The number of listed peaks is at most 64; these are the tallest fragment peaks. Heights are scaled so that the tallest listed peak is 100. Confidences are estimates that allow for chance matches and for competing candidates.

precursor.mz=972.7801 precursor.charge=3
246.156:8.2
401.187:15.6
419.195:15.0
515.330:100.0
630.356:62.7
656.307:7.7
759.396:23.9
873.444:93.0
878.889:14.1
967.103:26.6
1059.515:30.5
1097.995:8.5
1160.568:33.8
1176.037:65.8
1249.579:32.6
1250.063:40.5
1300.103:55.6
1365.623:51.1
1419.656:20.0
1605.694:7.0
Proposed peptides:
1. SVMTFGVSHHLDADGSDTWNEN(+0.98)GLVAR (99%)
Chemical formula: C124H186N36O44S
Precursor error: +1.4 ppm
Share of listed intensity explained: 94%
Bond coverage: 14 of 26
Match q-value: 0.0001
Protein's organism: Pseudomonas putida
Observed mass: 2915.318 Da
Order taken from the database: S1-V2, G6-V7, S8-D12, A13-D14, G15-D17, G23-V25, A26-R27
What each peak is:
246.156:8.2 = y2
401.187:15.6 = b4-H2O
419.195:15.0 = b4
515.330:100.0 = y5
630.356:62.7 = y6
656.307:7.7 = b12^2
759.396:23.9 = y7
873.444:93.0 = y8
878.889:14.1 = b17^2
967.103:26.6 = precursor-NH3^3
1059.515:30.5 = y9
1097.995:8.5 = y20^2
1160.568:33.8 = y10
1176.037:65.8 = y22^2
1249.579:32.6 = y23^2
1250.063:40.5 = ?
1300.103:55.6 = y24^2
1365.623:51.1 = y25^2
1419.656:20.0 = y13
1605.694:7.0 = y15

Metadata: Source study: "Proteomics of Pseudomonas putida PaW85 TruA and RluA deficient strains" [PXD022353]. Derived from Pseudomonas putida KT2440. Sample details: strain: PaW85 (KT2440 isogenic); material: whole cells; genotype: truA deletion; medium: M9 glucose + casamino acids; time: mid-log phase. Digestion protease: trypsin. Source instrument: LTQ Orbitrap XL.